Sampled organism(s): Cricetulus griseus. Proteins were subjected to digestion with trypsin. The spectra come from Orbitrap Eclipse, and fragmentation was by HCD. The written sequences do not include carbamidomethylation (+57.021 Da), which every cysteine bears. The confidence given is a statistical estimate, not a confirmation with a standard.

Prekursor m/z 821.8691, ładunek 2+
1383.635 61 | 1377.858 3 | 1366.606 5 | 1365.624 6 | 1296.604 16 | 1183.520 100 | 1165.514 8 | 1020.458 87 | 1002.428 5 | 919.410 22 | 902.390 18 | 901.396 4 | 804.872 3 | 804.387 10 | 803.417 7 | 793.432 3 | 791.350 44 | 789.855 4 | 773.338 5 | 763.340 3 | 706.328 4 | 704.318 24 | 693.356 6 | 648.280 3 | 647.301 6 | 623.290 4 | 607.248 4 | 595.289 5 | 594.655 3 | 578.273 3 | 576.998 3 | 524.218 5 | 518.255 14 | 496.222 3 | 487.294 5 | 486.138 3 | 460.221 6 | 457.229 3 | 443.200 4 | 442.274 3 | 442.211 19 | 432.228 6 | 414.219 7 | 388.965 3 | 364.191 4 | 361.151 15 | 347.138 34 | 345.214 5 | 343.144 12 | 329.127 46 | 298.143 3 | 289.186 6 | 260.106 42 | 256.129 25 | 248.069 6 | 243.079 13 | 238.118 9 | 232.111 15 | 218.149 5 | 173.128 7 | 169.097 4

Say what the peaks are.
218.149: y2+ | 289.186: y3+ | 518.255: y5+ | 647.301: y6+ | 704.318: y7+ | 791.350: y8+ | 919.410: y9+ | 1020.458: y10+ | 1183.520: y11+ | 1296.604: y12+ | 1383.635: y13+ | 260.106: b2+ | 347.138: b3+ | 460.221: b4+ | 623.290: b5+ | 773.338: y8-H2O+ | 901.396: y9-H2O+ | 902.390: y9-NH3+ | 1165.514: y11-H2O+ | 1365.624: y13-H2O+ | 1366.606: y13-NH3+ | 329.127: b3-H2O+ | 442.211: b4-H2O+ | 706.328: b6-H2O+ | 232.111: a2+ | 432.228: a4+ | 595.289: a5+ | 248.069: int(CS) | 343.144: int(CSI-H2O) | 361.151: int(CSI) | 524.218: int(CSIY)

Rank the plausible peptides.
VCSIYTQSGENDAAK (very strong)

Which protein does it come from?
LAS1-like (S. cerevisiae) (A0A8C2N2S0), residues 487 to 501 (not unique: other genes encoding it, 2).

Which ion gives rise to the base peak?
The ion y11+ accounts for m/z 1183.520: the last 11 residues (YTQSGENDAAK), charge 1+.

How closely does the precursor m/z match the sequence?
The deviation from the calculated m/z of 821.8725 is -4.1 ppm.